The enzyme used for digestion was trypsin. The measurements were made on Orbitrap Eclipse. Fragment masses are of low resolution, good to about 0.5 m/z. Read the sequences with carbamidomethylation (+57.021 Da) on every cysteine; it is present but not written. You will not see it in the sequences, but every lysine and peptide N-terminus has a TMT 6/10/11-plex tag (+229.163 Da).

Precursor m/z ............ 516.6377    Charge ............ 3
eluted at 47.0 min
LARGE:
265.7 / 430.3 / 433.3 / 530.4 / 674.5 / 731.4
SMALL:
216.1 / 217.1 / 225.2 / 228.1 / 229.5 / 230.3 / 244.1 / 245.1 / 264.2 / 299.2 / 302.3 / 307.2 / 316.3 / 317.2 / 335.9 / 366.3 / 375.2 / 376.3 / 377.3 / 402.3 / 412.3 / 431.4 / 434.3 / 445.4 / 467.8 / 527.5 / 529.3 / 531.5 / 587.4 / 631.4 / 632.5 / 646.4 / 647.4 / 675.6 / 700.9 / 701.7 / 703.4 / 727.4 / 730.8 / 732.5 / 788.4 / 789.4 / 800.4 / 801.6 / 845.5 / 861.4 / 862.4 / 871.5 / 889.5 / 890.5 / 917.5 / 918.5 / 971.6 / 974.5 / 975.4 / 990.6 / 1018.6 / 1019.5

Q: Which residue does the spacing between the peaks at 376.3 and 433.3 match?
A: The peaks are 57.0 apart, matching glycine (G) with residue mass 57.0.

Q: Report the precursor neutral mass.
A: By the relation M = (m/z − 1.00728) × 3, M is 1546.891 Da.

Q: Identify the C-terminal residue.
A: That is lysine (K).

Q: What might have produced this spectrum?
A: SLPFGWTPGK - 99%

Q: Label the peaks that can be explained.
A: 376.3 -> y1, 433.3 -> y2, 530.4 -> y3, 265.7 -> y3(2+), 631.4 -> y4, 316.3 -> y4(2+), 317.2 -> b1, 430.3 -> b2, 527.5 -> b3, 674.5 -> b4, 731.4 -> b5, 366.3 -> b5(2+), 917.5 -> b6, 1018.6 -> b7, 412.3 -> b2-H2O, 402.3 -> a2, 646.4 -> a4, 377.3 -> y1 iso1, 431.4 -> b2 iso1, 434.3 -> y2 iso1, 531.5 -> y3 iso1, 632.5 -> y4 iso1, 675.6 -> b4 iso1, 732.5 -> b5 iso1, 918.5 -> b6 iso1, 1019.5 -> b7 iso1

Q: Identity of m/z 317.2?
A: The ion at m/z 317.2 is b1, corresponding to the first residue (S), charge 1+.